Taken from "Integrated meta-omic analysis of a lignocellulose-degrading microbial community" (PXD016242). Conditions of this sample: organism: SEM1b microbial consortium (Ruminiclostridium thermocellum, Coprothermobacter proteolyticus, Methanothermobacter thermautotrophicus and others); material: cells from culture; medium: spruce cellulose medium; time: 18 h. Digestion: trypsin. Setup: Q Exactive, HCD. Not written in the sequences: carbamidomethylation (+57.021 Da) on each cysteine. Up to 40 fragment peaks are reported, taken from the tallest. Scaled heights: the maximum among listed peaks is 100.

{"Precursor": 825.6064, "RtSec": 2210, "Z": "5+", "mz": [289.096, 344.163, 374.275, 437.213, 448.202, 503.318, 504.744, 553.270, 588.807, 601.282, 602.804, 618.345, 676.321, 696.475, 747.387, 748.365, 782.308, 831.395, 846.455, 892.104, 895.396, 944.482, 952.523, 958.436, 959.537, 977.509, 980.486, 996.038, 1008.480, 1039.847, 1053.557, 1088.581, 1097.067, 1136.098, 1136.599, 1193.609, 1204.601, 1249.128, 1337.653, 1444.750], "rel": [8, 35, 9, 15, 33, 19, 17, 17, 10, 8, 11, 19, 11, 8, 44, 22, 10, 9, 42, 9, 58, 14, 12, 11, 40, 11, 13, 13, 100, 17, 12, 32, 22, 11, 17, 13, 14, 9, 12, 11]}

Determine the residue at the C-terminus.
Lysine (K).

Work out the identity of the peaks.
374.275 = y3+ +KVK | 503.318 = y4+ +E | 618.345 = y5+ +D | 747.387 = y6+ +E | 846.455 = y7+ +V | 959.537 = y8+ +L | 1088.581 = y9+ +E | 1444.750 = y12+ +ENI | 977.509 = y17++ | 1136.098 = y20++ +GFI | 1193.609 = y21++ +D | 1337.653 = y23++ +CQ | 892.104 = y23+++ | 437.213 = b4+ | 748.365 = b7+ +PDV | 895.396 = b8+ +M[Oxidation] | 448.202 = b8++ | 1008.480 = b9+ +L | 504.744 = b9++ | 553.270 = b10++ +P | 1204.601 = b11+ +V | 602.804 = b11++ | 676.321 = b12++ +M[Oxidation] | 1249.128 = y22-NH3++ | 831.395 = b8-CH4SO+ | 944.482 = b9-CH4SO+ | 980.486 = a9+ | 289.096 = internal CQ | 344.163 = internal PVM[Oxidation] | 1136.599 = y20++ 13C

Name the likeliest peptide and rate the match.
IGEHPDVM[Oxidation]LPVM[Oxidation]VCQDGFITSHAIENIELVEDEKVK [0.99]